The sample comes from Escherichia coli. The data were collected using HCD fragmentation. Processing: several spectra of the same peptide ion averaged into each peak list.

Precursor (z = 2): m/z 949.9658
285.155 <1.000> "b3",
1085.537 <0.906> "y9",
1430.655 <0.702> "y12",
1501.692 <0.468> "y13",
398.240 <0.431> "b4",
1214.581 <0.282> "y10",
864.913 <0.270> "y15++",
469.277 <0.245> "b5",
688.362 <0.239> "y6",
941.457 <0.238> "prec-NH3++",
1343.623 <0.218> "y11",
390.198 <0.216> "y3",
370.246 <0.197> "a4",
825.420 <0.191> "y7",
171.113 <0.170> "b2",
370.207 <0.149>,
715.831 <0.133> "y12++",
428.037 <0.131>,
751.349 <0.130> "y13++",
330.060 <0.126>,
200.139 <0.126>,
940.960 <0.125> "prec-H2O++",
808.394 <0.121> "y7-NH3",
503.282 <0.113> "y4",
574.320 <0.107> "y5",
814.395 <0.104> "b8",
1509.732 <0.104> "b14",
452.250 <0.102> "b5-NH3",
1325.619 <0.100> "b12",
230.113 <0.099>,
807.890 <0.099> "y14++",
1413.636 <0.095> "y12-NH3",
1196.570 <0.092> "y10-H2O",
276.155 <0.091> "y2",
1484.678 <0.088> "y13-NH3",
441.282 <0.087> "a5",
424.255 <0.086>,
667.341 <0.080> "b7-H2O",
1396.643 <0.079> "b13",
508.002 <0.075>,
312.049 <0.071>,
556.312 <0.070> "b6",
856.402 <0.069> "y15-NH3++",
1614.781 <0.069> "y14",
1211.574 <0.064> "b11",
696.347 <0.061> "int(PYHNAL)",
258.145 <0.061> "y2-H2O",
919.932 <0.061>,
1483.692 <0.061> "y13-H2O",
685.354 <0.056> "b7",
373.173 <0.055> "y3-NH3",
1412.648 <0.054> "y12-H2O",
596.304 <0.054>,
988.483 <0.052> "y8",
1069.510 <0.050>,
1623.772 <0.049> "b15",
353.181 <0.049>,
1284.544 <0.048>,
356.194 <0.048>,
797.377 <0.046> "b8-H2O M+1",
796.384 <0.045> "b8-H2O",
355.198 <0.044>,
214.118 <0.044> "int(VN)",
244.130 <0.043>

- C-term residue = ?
  Lysine, i.e. K.

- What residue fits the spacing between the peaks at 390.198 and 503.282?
  Peak-to-peak difference 113.084; matches leucine or isoleucine (L/I), residue mass 113.084.

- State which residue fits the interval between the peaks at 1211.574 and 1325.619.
  The gap amounts to 114.045; the matching residue is asparagine (N) at residue mass 114.043.

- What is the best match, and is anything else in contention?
  AVNLASEEPYHNALNEK
Confidence: secure, 99%